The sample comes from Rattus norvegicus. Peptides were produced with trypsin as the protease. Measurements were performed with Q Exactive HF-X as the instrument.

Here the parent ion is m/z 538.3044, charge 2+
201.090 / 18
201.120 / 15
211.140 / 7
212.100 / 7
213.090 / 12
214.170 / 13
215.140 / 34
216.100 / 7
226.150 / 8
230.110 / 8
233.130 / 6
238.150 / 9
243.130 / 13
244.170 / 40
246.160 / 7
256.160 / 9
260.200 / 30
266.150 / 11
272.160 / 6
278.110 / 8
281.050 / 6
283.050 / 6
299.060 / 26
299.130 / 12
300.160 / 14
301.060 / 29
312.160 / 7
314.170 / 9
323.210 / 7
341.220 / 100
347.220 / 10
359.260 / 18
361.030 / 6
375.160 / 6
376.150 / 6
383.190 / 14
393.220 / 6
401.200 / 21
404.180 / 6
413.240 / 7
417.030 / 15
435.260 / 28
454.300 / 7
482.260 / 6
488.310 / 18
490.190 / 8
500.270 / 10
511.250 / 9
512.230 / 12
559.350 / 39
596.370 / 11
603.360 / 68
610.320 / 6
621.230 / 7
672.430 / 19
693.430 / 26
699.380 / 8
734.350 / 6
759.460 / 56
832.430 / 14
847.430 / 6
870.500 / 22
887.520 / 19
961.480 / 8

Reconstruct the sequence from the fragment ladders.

From precursor m/z 538.3044 and charge 2+, the neutral mass comes to 1074.594 Da.

In the y series, reading runs from the C-terminus and begins at water plus a proton (19.018):
y2 260.200: +241.182 = a mass that would fit K + L/I
y3 359.260: +99.060 = V
y4 488.310: +129.050 = E
y5 559.350: +71.040 = A
y6 672.430: +113.080 = L/I
y7 759.460: +87.030 = S
y8 887.520: +128.060 = Q
Step from the final y ion to the whole peptide (MH+): 188.08 = a mass that would fit G + M, or S + T

So far the sequence reads {188.08}QSLAEV{241.182}, with masses in place of the unread parts. Read L as L or I.

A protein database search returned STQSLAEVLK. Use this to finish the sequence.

188.08 = ST (calculated 188.080)
241.182 = LK (calculated 241.179)
Calculated mass 1074.592 Da; observed 1074.594 Da.

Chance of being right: 0.99
Explained peaks:
- 260.200: y2
- 359.260: y3
- 488.310: y4
- 559.350: y5
- 672.430: y6
- 759.460: y7
- 887.520: y8
- 404.180: b4
- 870.500: y8-NH3
- 435.260: y8-H2O++
- 299.130: b3-H2O
- 272.160: int(SLA)
- 314.170: int(LAE)
- 413.240: int(LAEV)